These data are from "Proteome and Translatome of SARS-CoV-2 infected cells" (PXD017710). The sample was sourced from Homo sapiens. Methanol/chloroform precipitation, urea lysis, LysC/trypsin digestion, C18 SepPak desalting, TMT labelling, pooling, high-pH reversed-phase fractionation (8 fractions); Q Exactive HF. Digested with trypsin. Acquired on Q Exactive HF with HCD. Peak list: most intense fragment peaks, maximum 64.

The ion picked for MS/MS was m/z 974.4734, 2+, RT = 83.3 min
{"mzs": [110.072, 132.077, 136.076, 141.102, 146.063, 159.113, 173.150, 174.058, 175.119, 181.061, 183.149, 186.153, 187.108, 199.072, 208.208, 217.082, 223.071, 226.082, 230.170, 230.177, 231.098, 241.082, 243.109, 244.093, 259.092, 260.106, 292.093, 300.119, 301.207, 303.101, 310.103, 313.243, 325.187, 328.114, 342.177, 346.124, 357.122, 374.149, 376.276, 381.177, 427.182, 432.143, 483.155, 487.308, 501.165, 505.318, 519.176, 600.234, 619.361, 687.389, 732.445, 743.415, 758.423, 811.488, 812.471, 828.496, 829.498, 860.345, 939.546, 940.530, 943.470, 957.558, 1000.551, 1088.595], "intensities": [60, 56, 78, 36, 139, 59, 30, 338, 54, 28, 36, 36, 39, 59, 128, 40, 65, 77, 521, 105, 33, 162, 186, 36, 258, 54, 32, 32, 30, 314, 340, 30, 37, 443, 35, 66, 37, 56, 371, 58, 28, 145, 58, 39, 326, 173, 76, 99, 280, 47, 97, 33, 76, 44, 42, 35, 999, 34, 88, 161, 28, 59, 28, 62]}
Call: [+42.0106]-MEESVNQMQPLNEK[+229.1629]
Confidence: 0.99
Elemental formula: C78[13C]4H135N20[15N]O29S2
Monoisotopic mass: 1946.9281 Da
Precursor mass error: +2.2 ppm
Explained intensity: 79%
Bonds covered: 11 of 13
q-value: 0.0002
Protein match: RNA-binding protein RO60 (RO60, P10155)
Protein's organism: Homo sapiens
Residues the ladder does not order: V5-Q7
Identified fragments: 376.28 y1+, 505.32 y2+, 619.36 y3+, 732.45 y4+, 829.50 y5+, 957.56 y6+, 1088.60 y7+, 174.06 b1+, 303.10 b2+, 432.14 b3+, 519.18 b4+, 860.35 b7+, 487.31 y2-H2O+, 811.49 y5-H2O+, 812.47 y5-NH3+, 939.55 y6-H2O+, 940.53 y6-NH3+, 501.17 b4-H2O+, 600.23 b5-H2O+, 146.06 a1+, 159.11 internal-SV-CO, 187.11 internal-SV, 199.07 internal-ES-H2O, 217.08 internal-ES, 226.08 internal-NE-H2O, 231.10 internal-EE-CO, 241.08 internal-EE-H2O, 243.11 internal-NQ, 244.09 internal-NE, 259.09 internal-EE, 260.11 internal-QM, 325.19 internal-PLN, 328.11 internal-EES-H2O, 342.18 internal-VNQ, 346.12 internal-EES, 374.15 internal-NQM, 230.17 whole tag